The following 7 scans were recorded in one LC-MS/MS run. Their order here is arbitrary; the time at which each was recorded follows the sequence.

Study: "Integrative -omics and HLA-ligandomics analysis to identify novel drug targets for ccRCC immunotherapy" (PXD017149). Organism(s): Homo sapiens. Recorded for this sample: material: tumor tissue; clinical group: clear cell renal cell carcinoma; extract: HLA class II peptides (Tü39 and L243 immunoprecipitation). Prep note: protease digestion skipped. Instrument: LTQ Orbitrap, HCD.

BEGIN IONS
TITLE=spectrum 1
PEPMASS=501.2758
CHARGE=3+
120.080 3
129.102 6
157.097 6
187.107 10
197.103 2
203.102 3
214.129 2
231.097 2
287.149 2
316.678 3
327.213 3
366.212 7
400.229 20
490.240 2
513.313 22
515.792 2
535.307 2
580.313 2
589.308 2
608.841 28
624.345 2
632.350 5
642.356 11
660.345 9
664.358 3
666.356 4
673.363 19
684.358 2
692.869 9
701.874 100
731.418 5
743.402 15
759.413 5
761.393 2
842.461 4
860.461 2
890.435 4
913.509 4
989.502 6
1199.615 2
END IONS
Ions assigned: 187.107 [y2+ +PA], 400.229 [y4+ +GR], 513.313 [y5+ +L], 642.356 [y6+ +E], 743.402 [y7+ +T], 913.509 [y9+ +AV], 535.307 [y10++ +R], 608.841 [y11++ +F], 673.363 [y12++ +E], 701.874 [y13++ +G], 157.097 [b2+ +VG], 589.308 [b5+ +EFR], 660.345 [b6+ +A], 759.413 [b7+ +V], 860.461 [b8+ +T], 989.502 [b9+ +E], 580.313 [b11++ +LG], 624.345 [y6-H2O+], 664.358 [y12-H2O++], 692.869 [y13-H2O++], 129.102 [a2+], 632.350 [a6+], 731.418 [a7+], 203.102 [internal TE-CO], 214.129 [internal GR], 231.097 [internal TE], 327.213 [internal RAV], 490.240 [internal GEFR], 120.080 [immonium F]
Candidate: VGEFRAVTELGRPA
Probability correct: 99%
Lower-ranked matches: none
Elution time: 46.1 minutes

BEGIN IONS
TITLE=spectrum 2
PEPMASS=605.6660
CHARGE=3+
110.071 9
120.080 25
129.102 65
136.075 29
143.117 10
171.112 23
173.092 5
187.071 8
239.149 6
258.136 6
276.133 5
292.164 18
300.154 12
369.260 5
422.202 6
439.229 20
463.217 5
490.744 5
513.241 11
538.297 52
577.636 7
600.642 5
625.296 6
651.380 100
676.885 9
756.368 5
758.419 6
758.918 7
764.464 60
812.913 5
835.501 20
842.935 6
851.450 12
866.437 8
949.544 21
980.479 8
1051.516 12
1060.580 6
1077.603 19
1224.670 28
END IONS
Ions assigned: 439.229 [y3+ +RYT], 538.297 [y4+ +V], 651.380 [y5+ +L], 764.464 [y6+ +L], 835.501 [y7+ +A], 949.544 [y8+ +N], 1077.603 [y9+ +Q], 1224.670 [y10+ +F], 676.885 [y11++ +K], 758.419 [y12++ +Y], 851.450 [y14++ +GE], 171.112 [b2+ +LG], 300.154 [b3+ +E], 463.217 [b4+ +Y], 866.437 [b7+ +KFQ], 980.479 [b8+ +N], 490.744 [b8++], 1051.516 [b9+ +A], 422.202 [y3-NH3+], 1060.580 [y9-NH3+], 842.935 [y14-NH3++], 143.117 [a2+], 187.071 [internal GE], 276.133 [internal FQ], 292.164 [internal YK], 369.260 [internal LVR], 120.080 [immonium F], 136.075 [immonium Y], 758.918 [y12++ 13C]
Candidate: LGEYKFQNALLVRYT
Probability correct: 99%
Lower-ranked matches: none
Elution time: 62.8 minutes

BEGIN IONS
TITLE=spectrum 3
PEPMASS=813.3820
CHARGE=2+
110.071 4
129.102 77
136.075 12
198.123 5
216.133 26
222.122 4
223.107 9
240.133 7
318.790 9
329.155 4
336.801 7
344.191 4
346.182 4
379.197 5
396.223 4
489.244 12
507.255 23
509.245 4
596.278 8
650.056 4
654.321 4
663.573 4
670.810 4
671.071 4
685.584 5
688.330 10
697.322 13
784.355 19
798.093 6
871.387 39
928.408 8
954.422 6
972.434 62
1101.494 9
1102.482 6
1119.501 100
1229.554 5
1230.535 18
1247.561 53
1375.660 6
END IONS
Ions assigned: 346.182 [y3+ +NRG], 509.245 [y4+ +Y], 596.278 [y5+ +S], 697.322 [y6+ +T], 784.355 [y7+ +S], 871.387 [y8+ +S], 972.434 [y9+ +T], 1119.501 [y10+ +F], 1247.561 [y11+ +Q], 1375.660 [y12+ +K], 688.330 [y12++], 379.197 [b3+ +YSK], 507.255 [b4+ +Q], 654.321 [b5+ +F], 329.155 [y3-NH3+], 954.422 [y9-H2O+], 1101.494 [y10-H2O+], 1102.482 [y10-NH3+], 1229.554 [y11-H2O+], 1230.535 [y11-NH3+], 489.244 [b4-H2O+], 223.107 [a2+], 198.123 [internal SK-H2O], 216.133 [internal SK], 344.191 [internal SKQ], 136.075 [immonium Y]
Candidate: YSKQFTSSTSYNRG
Probability correct: 99%
Lower-ranked matches: none
Elution time: 23.5 minutes

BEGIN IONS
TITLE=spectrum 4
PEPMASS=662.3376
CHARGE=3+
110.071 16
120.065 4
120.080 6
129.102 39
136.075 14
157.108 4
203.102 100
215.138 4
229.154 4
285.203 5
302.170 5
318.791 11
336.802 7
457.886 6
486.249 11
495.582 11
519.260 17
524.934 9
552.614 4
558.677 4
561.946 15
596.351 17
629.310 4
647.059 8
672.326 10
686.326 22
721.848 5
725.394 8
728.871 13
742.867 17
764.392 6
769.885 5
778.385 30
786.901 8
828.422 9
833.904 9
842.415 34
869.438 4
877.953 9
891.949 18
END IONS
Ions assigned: 203.102 [y2+ +PS], 302.170 [y3+ +V], 285.203 [b2+ +RK], 596.351 [b5+ +PVD], 725.394 [b6+ +E], 686.326 [b11++], 742.867 [b12++ +L], 778.385 [b13++ +A], 842.415 [b14++ +Q], 891.949 [b15++ +V], 833.904 [b14-NH3++], 110.071 [immonium H], 136.075 [immonium Y]
Candidate: RKPVDEYKDCHLAQVPS
Probability correct: 99%
Lower-ranked matches: none
Elution time: 35.5 minutes

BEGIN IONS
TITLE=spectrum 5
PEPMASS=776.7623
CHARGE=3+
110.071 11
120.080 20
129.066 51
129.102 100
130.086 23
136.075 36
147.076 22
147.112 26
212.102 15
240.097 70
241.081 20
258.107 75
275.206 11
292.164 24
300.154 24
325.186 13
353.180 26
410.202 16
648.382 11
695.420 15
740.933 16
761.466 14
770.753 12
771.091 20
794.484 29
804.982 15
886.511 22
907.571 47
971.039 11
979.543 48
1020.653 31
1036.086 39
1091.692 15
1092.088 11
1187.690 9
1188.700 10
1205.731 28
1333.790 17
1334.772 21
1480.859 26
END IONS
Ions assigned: 147.112 [y1+ +K], 275.206 [y2+ +K], 695.420 [y5+ +RYT], 794.484 [y6+ +V], 907.571 [y7+ +L], 1020.653 [y8+ +L], 1091.692 [y9+ +A], 1205.731 [y10+ +N], 1333.790 [y11+ +Q], 1480.859 [y12+ +F], 740.933 [y12++], 804.982 [y13++ +K], 886.511 [y14++ +Y], 979.543 [y16++ +GE], 1036.086 [y17++ +L], 258.107 [b2+ +EQ], 129.102 [y1-H2O+], 130.086 [y1-NH3+], 1188.700 [y10-NH3+], 971.039 [y16-NH3++], 240.097 [b2-H2O+], 241.081 [b2-NH3+], 353.180 [b3-H2O+], 410.202 [b4-H2O+], 770.753 [precursor-H2O+++], 771.091 [precursor-NH3+++], 292.164 [internal YK], 300.154 [internal LGE], 120.080 [immonium F], 136.075 [immonium Y]
Candidate: EQLGEYKFQNALLVRYTKK
Probability correct: 99%
Lower-ranked matches: none
Elution time: 50.2 minutes

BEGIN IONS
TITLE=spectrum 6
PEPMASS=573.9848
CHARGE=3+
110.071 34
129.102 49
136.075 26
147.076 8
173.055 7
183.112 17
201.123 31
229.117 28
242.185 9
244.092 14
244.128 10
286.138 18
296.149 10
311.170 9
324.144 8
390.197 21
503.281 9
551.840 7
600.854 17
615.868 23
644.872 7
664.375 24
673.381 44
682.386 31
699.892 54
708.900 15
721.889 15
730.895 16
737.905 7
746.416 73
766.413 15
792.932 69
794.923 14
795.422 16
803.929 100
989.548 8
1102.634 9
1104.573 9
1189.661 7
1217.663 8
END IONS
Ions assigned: 147.076 [y2+ +AG], 390.197 [y4+ +KD], 503.281 [y5+ +L], 600.854 [y11++], 682.386 [y12++ +Y], 746.416 [y14++ +GA], 803.929 [y15++ +D], 229.117 [b2+ +ID], 286.138 [b3+ +G], 1217.663 [b11+], 244.092 [y3-H2O+], 673.381 [y12-H2O++], 708.900 [y13-H2O++], 737.905 [y14-NH3++], 794.923 [y15-H2O++], 795.422 [y15-NH3++], 201.123 [a2+], 1189.661 [a11+], 173.055 [internal DG], 242.185 [internal LK], 244.128 [internal KD], 136.075 [immonium Y]
Candidate: IDGAYTIRKAQLKDAG
Probability correct: 99%
Lower-ranked matches: none
Elution time: 33.0 minutes

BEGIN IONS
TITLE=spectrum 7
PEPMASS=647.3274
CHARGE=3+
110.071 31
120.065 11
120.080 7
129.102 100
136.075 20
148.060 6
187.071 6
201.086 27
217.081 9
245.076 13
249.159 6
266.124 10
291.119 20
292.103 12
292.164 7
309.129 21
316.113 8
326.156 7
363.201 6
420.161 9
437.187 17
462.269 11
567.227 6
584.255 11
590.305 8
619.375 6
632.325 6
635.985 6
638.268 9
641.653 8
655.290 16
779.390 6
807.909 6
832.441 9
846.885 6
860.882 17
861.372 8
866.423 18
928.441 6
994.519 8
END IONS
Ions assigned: 632.325 [y6+], 779.390 [y7+ +F], 866.423 [y8+ +S], 994.519 [y9+ +K], 590.305 [y15+++], 309.129 [b3+ +GNH], 437.187 [b4+ +Q], 584.255 [b5+ +F], 655.290 [b6+ +A], 201.086 [y2-H2O+], 316.113 [y3-H2O+], 807.909 [y14-NH3++], 291.119 [b3-H2O+], 292.103 [b3-NH3+], 420.161 [b4-NH3+], 567.227 [b5-NH3+], 638.268 [b6-NH3+], 928.441 [b8-H2O+], 641.653 [precursor-NH3+++], 187.071 [internal AD], 217.081 [internal DE-CO], 245.076 [internal DE], 266.124 [internal HQ], 292.164 [internal KY], 363.201 [internal AKY], 462.269 [internal SFKV], 110.071 [immonium H], 120.080 [immonium F], 136.075 [immonium Y]
Candidate: GNHQFAKYKSFKVADEA
Probability correct: 99%
Lower-ranked matches: none
Elution time: 31.7 minutes